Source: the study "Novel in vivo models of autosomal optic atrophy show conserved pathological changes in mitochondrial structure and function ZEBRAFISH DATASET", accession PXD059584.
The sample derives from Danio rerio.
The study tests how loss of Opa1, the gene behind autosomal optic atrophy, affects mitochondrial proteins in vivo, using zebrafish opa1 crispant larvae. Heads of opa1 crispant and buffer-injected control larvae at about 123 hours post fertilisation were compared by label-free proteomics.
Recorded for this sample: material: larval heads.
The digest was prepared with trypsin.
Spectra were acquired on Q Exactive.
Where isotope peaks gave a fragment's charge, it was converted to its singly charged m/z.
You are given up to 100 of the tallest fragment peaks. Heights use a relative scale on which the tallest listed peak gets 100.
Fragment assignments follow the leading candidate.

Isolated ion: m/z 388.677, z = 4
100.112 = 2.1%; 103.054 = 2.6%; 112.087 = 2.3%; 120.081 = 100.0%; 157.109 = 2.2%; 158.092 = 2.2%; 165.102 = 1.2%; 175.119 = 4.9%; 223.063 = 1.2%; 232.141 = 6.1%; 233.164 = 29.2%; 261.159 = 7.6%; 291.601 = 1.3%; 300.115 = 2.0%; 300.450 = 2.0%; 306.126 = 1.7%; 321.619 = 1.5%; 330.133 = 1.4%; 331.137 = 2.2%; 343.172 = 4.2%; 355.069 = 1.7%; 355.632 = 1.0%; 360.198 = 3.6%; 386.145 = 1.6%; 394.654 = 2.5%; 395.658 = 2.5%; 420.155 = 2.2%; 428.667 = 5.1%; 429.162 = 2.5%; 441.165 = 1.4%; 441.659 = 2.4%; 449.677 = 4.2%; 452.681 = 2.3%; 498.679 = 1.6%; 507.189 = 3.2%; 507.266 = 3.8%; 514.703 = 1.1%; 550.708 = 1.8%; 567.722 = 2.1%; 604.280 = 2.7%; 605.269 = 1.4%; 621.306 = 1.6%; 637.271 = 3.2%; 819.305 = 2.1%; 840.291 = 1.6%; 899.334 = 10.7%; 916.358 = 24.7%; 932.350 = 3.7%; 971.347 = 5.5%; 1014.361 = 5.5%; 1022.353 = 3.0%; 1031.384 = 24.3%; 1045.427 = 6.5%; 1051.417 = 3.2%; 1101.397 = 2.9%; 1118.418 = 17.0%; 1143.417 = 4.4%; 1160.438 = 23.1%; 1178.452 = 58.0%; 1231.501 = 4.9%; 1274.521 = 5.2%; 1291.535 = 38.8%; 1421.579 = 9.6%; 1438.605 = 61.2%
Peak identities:
imm. R-NH3	112.09
imm. F	120.08
y1-H2O	157.11
y1-NH3	158.09
y1	175.12
y2	232.14
a2	233.16
b2	261.16
y3-NH3	343.17
y3	360.20
y6++	394.65
y7-H2O++	449.68
y8-H2O++	507.19
y4	507.27
y5-NH3	604.28
y5	621.31
y10-H2O++	637.27
y7-NH3	899.33
y7	916.36
y8-NH3	1014.36
y8	1031.38
b8	1045.43
y9-H2O	1160.44
y9	1178.45
y10-NH3	1274.52
y10	1291.54
y11-NH3	1421.58
y11	1438.61
Sequence: IFLFDQENFQGR with a calcium ion in place of two protons (+37.947 Da); the site is not settled
Match confidence: strong, 90%
Observed mass: 1550.679 Da